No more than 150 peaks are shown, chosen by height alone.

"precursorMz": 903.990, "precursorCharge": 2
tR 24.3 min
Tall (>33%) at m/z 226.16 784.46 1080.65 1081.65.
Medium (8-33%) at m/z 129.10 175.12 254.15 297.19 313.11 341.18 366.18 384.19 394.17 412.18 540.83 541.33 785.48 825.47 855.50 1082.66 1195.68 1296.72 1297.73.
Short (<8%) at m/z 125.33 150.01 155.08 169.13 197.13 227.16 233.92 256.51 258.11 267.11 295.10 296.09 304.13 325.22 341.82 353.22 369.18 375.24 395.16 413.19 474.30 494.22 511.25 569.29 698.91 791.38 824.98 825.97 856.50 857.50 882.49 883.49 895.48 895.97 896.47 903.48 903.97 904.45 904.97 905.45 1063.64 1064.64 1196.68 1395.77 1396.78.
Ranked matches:
1. (+43.01)-DGPVVTDPKAPNVVVTR [99%]
Modifications: carbamylation on the N-terminus; Calculated mass: 1805.9636 Da; Share of listed intensity explained: 77%; Protein: Rho GDP-dissociation inhibitor 2 (ARHGDIB, P52566); Location: 55-71; Protein's organism: Homo sapiens; Measured neutral mass: 1805.965 Da
Interpreted peaks: 1080.65: y10, 1081.65: y10 isotope, 784.46: y7, 226.16: internal PK, 1296.72: y12, 855.50: y8, 540.83: y10++, 412.18: b4, 1297.73: y12 isotope, 1082.66: y10 2nd isotope, 1195.68: y11, 313.11: b3, 175.12: y1, 384.19: a4, 297.19: internal PKA, 254.15: internal GPV, 541.33: y10++ isotope, 341.18: internal DPK, 394.17: b4-H2O, 169.13: internal PV-CO, 895.48: p-NH3++, 295.10: b3-H2O, 1196.68: y11 isotope, 824.98: y16++, 375.24: y3, 856.50: y8 isotope, 857.50: y8 2nd isotope, 1063.64: y10-NH3, 155.08: internal GP, 413.19: b4 isotope, 474.30: y4, 511.25: b5, 1064.64: y10-NH3 isotope, 227.16: internal PK isotope, 197.13: internal PV, 353.22: internal GPVV

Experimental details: This sample is of Homo sapiens origin. The sample: material: lung tissue; clinical group: lung squamous cell carcinoma tumor; method: label-free LC-MS/MS, Q Exactive, basic reversed-phase fractionation; fraction: bRPLC fraction 09. Ions fragmented via HCD.